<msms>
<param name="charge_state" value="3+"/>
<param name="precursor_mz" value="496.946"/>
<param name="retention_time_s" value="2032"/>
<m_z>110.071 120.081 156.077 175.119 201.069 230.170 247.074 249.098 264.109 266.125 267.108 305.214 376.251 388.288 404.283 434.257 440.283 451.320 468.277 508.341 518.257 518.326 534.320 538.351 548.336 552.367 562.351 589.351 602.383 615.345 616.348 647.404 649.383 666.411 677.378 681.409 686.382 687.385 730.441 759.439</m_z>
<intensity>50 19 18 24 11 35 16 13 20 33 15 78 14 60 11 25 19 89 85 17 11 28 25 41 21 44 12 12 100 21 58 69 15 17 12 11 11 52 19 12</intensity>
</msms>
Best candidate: [TMTpro]-ATAEEMTK[TMTpro]
Confidence: 0.90
Alternatives: none in contention
Chemical formula: C51[13C]14H111N11[15N]4O21S
Calculated monoisotopic mass: 1487.8151 Da
Intensity explained: 22%
Bonds covered: 5 of 7
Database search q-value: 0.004
Source protein: Histone deacetylase 2 (Hdac2, P70288)
Residues: 60-67
Protein's organism: Mus musculus
Order not shown by the fragments: T2-A3, E5-M6
Peak identities: 451.320 = y1, 552.367 = y2, 376.251 = b1, 548.336 = b3, 677.378 = b4, 649.383 = a4, 305.214 = cleaved tag

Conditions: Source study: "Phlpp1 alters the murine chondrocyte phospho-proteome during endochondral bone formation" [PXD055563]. Material from Mus musculus was analysed. The digest was prepared with trypsin. The peptides were measured on Orbitrap Fusion Lumos.